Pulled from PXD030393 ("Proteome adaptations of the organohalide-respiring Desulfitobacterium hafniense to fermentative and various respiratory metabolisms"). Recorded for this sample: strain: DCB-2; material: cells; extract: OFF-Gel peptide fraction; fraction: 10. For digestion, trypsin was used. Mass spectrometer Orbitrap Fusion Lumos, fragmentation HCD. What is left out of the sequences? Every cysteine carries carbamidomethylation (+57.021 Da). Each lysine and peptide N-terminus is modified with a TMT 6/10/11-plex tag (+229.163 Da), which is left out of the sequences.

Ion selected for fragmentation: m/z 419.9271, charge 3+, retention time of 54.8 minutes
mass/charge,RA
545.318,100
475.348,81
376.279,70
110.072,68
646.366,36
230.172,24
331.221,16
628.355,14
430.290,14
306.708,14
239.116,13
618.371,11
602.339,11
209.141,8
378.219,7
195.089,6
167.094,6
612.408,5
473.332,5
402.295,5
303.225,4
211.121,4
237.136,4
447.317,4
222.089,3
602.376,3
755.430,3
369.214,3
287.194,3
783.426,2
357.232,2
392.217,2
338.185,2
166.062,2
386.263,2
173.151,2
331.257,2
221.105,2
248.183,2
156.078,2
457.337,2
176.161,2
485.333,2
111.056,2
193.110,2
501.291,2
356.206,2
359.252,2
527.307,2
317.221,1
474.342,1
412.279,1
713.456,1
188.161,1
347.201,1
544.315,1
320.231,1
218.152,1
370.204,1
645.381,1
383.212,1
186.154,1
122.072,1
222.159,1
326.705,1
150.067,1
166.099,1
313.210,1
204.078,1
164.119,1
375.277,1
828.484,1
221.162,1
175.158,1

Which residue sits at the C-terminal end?
That is lysine (K).

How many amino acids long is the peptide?
7 residues in total.

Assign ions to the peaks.
* 376.279 = y1 +K
* 475.348 = y2 +V
* 612.408 = y3 +H
* 306.708 = y3(2+)
* 713.456 = y4 +T
* 357.232 = y4(2+)
* 828.484 = y5 +D
* 331.221 = b1 +T
* 430.290 = b2 +V
* 545.318 = b3 +D
* 646.366 = b4 +T
* 783.426 = b5 +H
* 392.217 = b5(2+)
* 359.252 = y1-NH3
* 457.337 = y2-H2O
* 412.279 = b2-H2O
* 527.307 = b3-H2O
* 628.355 = b4-H2O
* 383.212 = b5-H2O(2+)
* 303.225 = a1
* 402.295 = a2
* 618.371 = a4
* 755.430 = a5
* 209.141 = internal-HV-CO
* 211.121 = internal-TH-CO
* 221.105 = internal-TH-H2O
* 237.136 = internal-HV
* 239.116 = internal-TH
* 338.185 = internal-THV
* 110.072 = immonium H
* 230.172 = tag ion

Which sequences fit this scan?
TVDTHVK
ID confidence: 0.99

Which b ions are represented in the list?
b1, b2, b3, b4 and b5.

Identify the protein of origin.
Stage 0 sporulation protein A homolog (Dhaf_3739, B8FRJ5), residues 192 to 198.